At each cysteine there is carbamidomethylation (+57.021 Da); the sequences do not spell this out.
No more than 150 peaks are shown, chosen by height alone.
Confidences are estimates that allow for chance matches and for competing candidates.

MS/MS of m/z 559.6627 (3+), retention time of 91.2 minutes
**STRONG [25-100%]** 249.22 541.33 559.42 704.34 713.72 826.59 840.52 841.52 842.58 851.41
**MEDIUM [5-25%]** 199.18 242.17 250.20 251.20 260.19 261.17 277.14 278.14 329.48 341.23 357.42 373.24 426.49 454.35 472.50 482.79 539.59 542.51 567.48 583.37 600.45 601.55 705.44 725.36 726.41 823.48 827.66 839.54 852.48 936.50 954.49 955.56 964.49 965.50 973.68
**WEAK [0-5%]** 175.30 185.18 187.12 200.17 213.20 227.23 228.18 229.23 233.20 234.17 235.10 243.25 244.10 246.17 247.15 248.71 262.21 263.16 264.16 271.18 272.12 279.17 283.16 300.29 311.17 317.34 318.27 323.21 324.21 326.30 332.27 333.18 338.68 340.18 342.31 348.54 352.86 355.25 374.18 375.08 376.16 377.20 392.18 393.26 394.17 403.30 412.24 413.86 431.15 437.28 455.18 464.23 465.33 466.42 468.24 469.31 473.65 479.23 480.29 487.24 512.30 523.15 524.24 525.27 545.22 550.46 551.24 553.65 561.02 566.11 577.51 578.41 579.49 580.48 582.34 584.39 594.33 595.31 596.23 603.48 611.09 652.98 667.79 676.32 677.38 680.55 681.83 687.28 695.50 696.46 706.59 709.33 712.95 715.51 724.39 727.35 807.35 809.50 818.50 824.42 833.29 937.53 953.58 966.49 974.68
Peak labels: 260.19 y2 | 373.24 y3 | 472.50 y4 | 600.45 y5 | 826.59 y7 | 413.86 y7^2 | 973.68 y8 | 541.33 b5 | 704.34 b6 | 851.41 b7 | 426.49 b7^2 | 964.49 b8 | 482.79 b8^2 | 539.59 b9^2 | 242.17 y2-18 | 454.35 y4-18 | 583.37 y5-17 | 524.24 b5-17 | 374.18 y3 13C | 455.18 y4-18 13C | 473.65 y4 13C | 525.27 b5-17 13C | 542.51 b5 13C | 584.39 y5-17 13C | 601.55 y5 13C | 705.44 b6 13C | 827.66 y7 13C | 852.48 b7 13C | 965.50 b8 13C | 974.68 y8 13C
Proposed peptides: {"RTAPDYFLLQVLLK": 0.99}
Modified residues: none; Molecular formula: C80H129N19O20; Explained intensity: 39%; Backbone bonds with an ion: 8 of 13; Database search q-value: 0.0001; Source protein: SUMO-activating enzyme subunit 1 (Sae1, Q9R1T2); Protein's organism: Mus musculus; Order not fixed by the main ion series: R1-D5, L13-K14

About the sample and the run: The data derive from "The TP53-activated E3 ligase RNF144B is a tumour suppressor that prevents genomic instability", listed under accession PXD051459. Derived from Mus musculus. Recorded for this sample: material: oncogene-expressing (E1A, HRas G12V) mouse embryonic fibroblasts; genotype: Rnf144b knockdown (shRNA); medium: DMEM with 10% FBS. Digestion: trypsin. The measurements used Orbitrap Eclipse as the mass spectrometer and HCD for fragmentation. MS2 resolution: low (0.5 m/z tolerance).